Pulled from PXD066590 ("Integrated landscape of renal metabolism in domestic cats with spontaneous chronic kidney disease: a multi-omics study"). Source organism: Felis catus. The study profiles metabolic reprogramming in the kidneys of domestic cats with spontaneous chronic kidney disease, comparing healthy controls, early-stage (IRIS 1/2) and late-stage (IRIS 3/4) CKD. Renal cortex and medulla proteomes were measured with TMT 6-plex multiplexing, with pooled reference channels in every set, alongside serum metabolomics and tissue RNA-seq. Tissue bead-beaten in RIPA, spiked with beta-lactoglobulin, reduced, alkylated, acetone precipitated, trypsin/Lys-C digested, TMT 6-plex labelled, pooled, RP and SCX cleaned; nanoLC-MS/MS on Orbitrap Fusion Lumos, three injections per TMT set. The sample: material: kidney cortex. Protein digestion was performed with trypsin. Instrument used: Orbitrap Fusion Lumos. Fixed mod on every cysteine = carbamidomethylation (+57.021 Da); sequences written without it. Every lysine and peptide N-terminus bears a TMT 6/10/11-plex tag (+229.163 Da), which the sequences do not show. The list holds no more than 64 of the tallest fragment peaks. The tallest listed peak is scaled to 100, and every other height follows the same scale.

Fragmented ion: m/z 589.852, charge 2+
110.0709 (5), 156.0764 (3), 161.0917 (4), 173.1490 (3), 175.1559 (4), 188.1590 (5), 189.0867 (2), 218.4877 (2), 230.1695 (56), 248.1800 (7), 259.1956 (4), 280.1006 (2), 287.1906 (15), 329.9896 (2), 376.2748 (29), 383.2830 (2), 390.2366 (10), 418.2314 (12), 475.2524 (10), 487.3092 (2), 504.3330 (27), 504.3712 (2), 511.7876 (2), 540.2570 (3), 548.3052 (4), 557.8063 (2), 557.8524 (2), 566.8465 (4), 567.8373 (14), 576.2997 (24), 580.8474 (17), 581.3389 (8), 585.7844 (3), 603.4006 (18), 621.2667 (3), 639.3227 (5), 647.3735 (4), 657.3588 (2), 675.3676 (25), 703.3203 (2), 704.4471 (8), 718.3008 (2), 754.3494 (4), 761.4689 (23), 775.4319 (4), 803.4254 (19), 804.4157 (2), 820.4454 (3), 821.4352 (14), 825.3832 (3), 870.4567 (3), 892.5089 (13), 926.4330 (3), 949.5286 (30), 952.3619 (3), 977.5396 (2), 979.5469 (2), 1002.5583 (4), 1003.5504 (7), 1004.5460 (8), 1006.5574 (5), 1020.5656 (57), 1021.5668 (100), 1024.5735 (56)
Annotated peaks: y1 +K at 376.2748, y2 +Q at 504.3330, y3 +V at 603.4006, y4 +T at 704.4471, y5 +G at 761.4689, y6 +M at 892.5089, b1 +G at 287.1906, b2 +M at 418.2314, b3 +G at 475.2524, b4 +T at 576.2997, b5 +V at 675.3676, b6 +Q at 803.4254, y2-NH3 at 487.3092, b5-H2O at 657.3588, a1 at 259.1956, a2 at 390.2366, a4 at 548.3052, a5 at 647.3735, a6 at 775.4319, parent-H2O 2+ at 580.8474, parent-NH3 2+ at 581.3389, whole tag at 230.1695
Proposed peptide: GMGTVQK (firm)
Modifications: only the fixed ones
Theoretical neutral mass: 1177.6895 Da
Share of listed intensity explained: 46%
Backbone bonds with an ion: 6 of 6
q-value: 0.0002
Order taken from the database: none